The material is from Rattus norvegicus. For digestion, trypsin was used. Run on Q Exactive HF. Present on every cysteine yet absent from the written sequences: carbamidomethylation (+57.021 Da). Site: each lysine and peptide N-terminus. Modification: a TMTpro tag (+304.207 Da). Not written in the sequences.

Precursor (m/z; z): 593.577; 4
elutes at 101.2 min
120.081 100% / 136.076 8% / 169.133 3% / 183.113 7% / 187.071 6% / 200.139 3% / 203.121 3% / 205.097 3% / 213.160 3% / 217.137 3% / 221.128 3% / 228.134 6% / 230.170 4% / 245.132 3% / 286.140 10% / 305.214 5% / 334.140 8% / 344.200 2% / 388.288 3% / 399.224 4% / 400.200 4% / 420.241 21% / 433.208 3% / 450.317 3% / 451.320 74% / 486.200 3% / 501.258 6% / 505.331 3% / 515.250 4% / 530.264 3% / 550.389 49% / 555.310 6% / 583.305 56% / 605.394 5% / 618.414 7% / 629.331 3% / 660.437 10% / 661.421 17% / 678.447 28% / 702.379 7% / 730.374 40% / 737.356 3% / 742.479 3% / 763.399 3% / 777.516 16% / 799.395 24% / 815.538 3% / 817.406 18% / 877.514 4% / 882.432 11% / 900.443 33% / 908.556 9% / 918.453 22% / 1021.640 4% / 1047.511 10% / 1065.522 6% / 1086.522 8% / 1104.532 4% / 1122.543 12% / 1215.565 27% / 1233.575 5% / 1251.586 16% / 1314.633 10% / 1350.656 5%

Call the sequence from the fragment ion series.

The precursor, m/z 593.577 with charge state 4+, has neutral mass 2370.279 Da.

Reading the y ions from the C-terminus, with water plus a proton (19.018) as the start:
y1 451.320: +432.302 = K(+304.21)
y2 550.389: +99.069 = V
y3 678.447: +128.058 = Q
y4 777.516: +99.069 = V
y5 908.556: +131.040 = M
y6 1021.640: +113.084 = L/I
Taking the last y ion from MH+ leaves 1349.65 = a gap, left open

b ladder (N-terminus first), start = proton (1.007):
b1 420.241: +419.234 = D with the terminal +304.21
b2 583.305: +163.064 = Y
b3 730.374: +147.069 = F
b4 817.406: +87.032 = S
b5 918.453: +101.047 = T
b6 1065.522: +147.069 = F
b7 1122.543: +57.021 = G
b8 1251.586: +129.043 = E
b9 1350.656: +99.070 = V

The matched peptide reads DYFSTFGEVLMVQVK and has a calculated mass of 2370.279 Da. The mass differences alone cannot distinguish L from I.

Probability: 99%
Fragment ions: y1 at 451.320, y2 at 550.389, y3 at 678.447, y4 at 777.516, y5 at 908.556, y6 at 1021.640, b1 at 420.241, b2 at 583.305, b3 at 730.374, b4 at 817.406, b5 at 918.453, b6 at 1065.522, b7 at 1122.543, b8 at 1251.586, b9 at 1350.656, y3-H2O at 660.437, y3-NH3 at 661.421, b4-H2O at 799.395, b5-H2O at 900.443, b6-H2O at 1047.511, b7-H2O at 1104.532, b8-H2O at 1233.575, a2 at 555.310, a3 at 702.379, int. GE at 187.071, int. VQ-CO at 200.139, int. FG at 205.097, int. VL at 213.160, int. LM-CO at 217.137, int. VQ at 228.134, int. LM at 245.132, int. GEV at 286.140, int. FGE at 334.140, int. VLM at 344.200, int. GEVL at 399.224, int. FGEV at 433.208, imm. F at 120.081, imm. Y at 136.076, whole tag at 305.214